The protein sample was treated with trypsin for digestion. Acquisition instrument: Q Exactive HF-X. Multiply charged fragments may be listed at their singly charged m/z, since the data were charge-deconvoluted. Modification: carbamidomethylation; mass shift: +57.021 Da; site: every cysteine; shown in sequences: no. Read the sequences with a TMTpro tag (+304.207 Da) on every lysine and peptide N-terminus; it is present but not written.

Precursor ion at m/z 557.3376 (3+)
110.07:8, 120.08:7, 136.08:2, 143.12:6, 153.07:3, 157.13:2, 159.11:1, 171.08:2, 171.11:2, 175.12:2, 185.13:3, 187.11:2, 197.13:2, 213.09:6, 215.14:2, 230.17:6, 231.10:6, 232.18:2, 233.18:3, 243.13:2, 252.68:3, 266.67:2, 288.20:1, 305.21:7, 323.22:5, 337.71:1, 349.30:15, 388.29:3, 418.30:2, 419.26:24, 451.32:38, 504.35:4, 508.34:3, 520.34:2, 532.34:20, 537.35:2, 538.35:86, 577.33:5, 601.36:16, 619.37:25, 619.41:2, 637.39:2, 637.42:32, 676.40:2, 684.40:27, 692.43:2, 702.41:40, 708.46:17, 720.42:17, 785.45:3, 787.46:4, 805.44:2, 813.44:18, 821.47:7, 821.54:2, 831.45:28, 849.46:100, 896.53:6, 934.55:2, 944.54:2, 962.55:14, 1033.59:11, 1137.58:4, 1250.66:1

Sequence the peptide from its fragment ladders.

The 3+ precursor at m/z 557.3376 corresponds to a neutral mass of 1668.991 Da.

The y ladder begins at 19.018 (water plus a proton) and is read from the C-terminus:
y1 451.32: +432.30 = K(+304.21)
y2 538.35: +87.03 = S
y3 637.42: +99.07 = V
y4 708.46: +71.04 = A
y5 821.54: +113.08 = L/I
Remaining mass between the last y ion and MH+: 848.46 = an unassigned stretch

Take a proton (1.007) as the start and read the b series from the N-terminus:
b1 419.26: +418.25 = N with the terminal +304.21
b2 532.34: +113.08 = L/I
b3 619.37: +87.03 = S
b4 720.42: +101.05 = T
b5 849.46: +129.04 = E
b6 962.55: +113.09 = L/I
b7 1033.59: +71.04 = A
Beyond the last b ion, up to the whole peptide (MH+, less water): 618.40 = maybe K(+304.21) + W; order not shown

Matched peptide: NISTELAVSK. Calculated mass: 1668.991 Da. The ladders do not distinguish L from I.

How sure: 99%
Fragment assignments: int. AV-CO 143.12; int. LA-CO 157.13; int. VS-CO 159.11; int. AV 171.11; int. LA 185.13; int. VS 187.11; int. TE-H2O 213.09; int. EL-CO 215.14; int. TE 231.10; int. EL 243.13; tag ion 305.21; b1 419.26; y1 451.32; a2 504.35; y2-H2O 520.34; b2 532.34; y2 538.35; b3-H2O 601.36; b3 619.37; y3-H2O 619.41; y3 637.42; a4 692.43; b4-H2O 702.41; y4 708.46; b4 720.42; a5 821.47; y5 821.54; b5-H2O 831.45; b5 849.46; a6 934.55; b6-H2O 944.54; b6 962.55; b7 1033.59